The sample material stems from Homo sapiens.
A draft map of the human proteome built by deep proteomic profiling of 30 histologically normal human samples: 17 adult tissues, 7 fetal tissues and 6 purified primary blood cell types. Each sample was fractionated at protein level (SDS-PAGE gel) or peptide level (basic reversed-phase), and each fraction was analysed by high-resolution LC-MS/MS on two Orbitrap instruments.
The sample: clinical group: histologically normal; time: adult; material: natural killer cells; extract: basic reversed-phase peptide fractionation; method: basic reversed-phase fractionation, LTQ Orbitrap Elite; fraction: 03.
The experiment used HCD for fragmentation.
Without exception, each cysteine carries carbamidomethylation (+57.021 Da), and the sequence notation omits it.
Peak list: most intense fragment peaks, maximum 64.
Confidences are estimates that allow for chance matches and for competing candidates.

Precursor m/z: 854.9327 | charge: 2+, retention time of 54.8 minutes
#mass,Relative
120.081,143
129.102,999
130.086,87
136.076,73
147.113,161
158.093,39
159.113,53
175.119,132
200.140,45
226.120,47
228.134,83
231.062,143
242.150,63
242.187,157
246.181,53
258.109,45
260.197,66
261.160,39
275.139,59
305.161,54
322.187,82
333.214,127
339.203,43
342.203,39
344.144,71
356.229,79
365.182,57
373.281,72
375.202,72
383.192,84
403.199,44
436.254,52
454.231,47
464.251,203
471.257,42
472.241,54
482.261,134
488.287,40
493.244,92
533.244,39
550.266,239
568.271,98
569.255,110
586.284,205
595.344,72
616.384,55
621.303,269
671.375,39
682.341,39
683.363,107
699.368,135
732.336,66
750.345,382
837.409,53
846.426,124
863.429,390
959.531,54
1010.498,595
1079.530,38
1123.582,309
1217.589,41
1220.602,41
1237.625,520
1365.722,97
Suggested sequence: DDLKNLFIEAGCSVK (prob. 99%)
Molecular formula: C74H121N19O25S
Precursor error: +0.4 ppm
From protein: Polypyrimidine tract-binding protein 3 (PTBP3, O95758)
Neutral mass: 1707.851 Da
Assigned peaks:
m/z 120.081: immonium F
m/z 129.102: y1-H2O
m/z 130.086: y1-NH3
m/z 147.113: y1
m/z 200.140: int(NL-CO)
m/z 228.134: int(NL)
m/z 231.062: b2
m/z 242.187: int(LK)
m/z 246.181: y2
m/z 258.109: int(EAG)
m/z 261.160: int(LF)
m/z 333.214: y3
m/z 344.144: b3
m/z 356.229: int(LKN)
m/z 375.202: int(NLF)
m/z 454.231: b4-H2O
m/z 471.257: b8-H2O^2+
m/z 472.241: b4
m/z 488.287: int(NLFI)
m/z 493.244: y4
m/z 533.244: y5-NH3
m/z 550.266: y5
m/z 568.271: b5-H2O
m/z 569.255: b5-NH3
m/z 586.284: b5
m/z 621.303: y6
m/z 671.375: a6
m/z 682.341: b6-NH3
m/z 683.363: y12^2+
m/z 699.368: b6
m/z 750.345: y7
m/z 863.429: y8
m/z 1010.498: y9
m/z 1123.582: y10
m/z 1220.602: y11-NH3
m/z 1237.625: y11
m/z 1365.722: y12